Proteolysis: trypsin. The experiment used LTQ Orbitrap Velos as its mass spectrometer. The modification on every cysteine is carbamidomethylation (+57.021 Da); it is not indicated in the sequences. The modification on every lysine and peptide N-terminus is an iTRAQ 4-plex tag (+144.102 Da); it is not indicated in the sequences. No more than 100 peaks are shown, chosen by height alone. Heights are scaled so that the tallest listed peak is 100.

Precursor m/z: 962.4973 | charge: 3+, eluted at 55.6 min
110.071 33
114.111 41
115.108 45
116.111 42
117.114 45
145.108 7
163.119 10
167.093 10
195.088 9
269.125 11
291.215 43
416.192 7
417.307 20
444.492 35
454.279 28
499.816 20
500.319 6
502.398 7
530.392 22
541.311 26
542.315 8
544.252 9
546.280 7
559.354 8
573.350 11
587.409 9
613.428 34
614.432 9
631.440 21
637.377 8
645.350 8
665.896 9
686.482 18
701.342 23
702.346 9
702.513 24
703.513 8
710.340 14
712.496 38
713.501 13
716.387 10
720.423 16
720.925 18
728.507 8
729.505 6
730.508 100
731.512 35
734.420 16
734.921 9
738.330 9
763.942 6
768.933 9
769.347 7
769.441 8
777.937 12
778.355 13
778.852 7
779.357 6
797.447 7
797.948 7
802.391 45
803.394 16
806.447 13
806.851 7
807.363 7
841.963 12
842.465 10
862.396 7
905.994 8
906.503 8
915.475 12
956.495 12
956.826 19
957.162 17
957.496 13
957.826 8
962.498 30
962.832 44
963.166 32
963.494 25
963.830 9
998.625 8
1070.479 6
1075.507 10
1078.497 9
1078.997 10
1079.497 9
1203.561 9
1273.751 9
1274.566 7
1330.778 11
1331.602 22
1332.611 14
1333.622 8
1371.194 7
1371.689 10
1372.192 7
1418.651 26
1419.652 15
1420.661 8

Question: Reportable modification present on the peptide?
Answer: No, nothing to report.

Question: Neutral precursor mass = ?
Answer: It is 2884.470 Da, since (m/z − 1.00728) × 3 gives that value.

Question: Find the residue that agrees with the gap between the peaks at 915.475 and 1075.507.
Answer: The spacing of 160.032 matches cysteine (C) with carbamidomethylation, whose residue mass is 160.031.

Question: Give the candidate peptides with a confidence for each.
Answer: KITVPGNFQGHSGAQCITCSYK
Chance of being right: 0.99
Lower-ranked matches: none

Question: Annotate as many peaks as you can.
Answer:
110.071 → immonium H
114.111 → tag reporter
115.108 → tag reporter
116.111 → tag reporter
117.114 → tag reporter
145.108 → tag ion
167.093 → internal GH-CO
195.088 → internal GH
269.125 → internal PGN
291.215 → y1
416.192 → internal PGNF
417.307 → b1
454.279 → y2
499.816 → b7 2+
500.319 → b7 2+ iso1
502.398 → a2
530.392 → b2
541.311 → y3
542.315 → y3 iso1
544.252 → internal PGNFQ
573.350 → b8 2+
613.428 → b3-H2O
614.432 → b3-H2O iso1
631.440 → b3
637.377 → b9 2+
665.896 → b10 2+
701.342 → y4
702.346 → y4 iso1
702.513 → a4
703.513 → a4 iso1
712.496 → b4-H2O
713.501 → b4-H2O iso1
730.508 → b4
731.512 → b4 iso1
734.420 → b11 2+
734.921 → b11 2+ iso1
768.933 → b12-H2O 2+
769.441 → b12-H2O 2+ iso1
777.937 → b12 2+
778.355 → y12 2+
778.852 → y12 2+ iso1
779.357 → y12 2+ iso2
797.447 → b13-H2O 2+
797.948 → b13-H2O 2+ iso1
802.391 → y5
803.394 → y5 iso1
806.447 → b13 2+
841.963 → b14 2+
842.465 → b14 2+ iso1
905.994 → b15 2+
906.503 → b15 2+ iso1
915.475 → y6
956.495 → prec-H2O 3+
956.826 → prec-H2O 3+ iso1
957.162 → prec-H2O 3+ iso2
957.496 → prec-H2O 3+ iso3
962.498 → prec 3+
962.832 → prec 3+ iso1
963.166 → prec 3+ iso2
963.494 → prec 3+ iso3
998.625 → b7
1075.507 → y7
1078.497 → y18 2+
1078.997 → y18 2+ iso1
1079.497 → y18 2+ iso2
1203.561 → y8
1273.751 → b9
1330.778 → b10
1418.651 → y11
1419.652 → y11 iso1
1420.661 → y11 iso2

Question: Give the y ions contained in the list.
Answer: y1, y2, y3, y4, y5, y6, y7, y8, y11, y12 and y18.

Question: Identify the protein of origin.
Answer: FACT complex subunit SSRP1 (SSRP1, Q08945), residues 325 to 346.

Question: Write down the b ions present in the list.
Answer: b1, b2, b3, b4, b7, b8, b9, b10, b11, b12, b13, b14 and b15.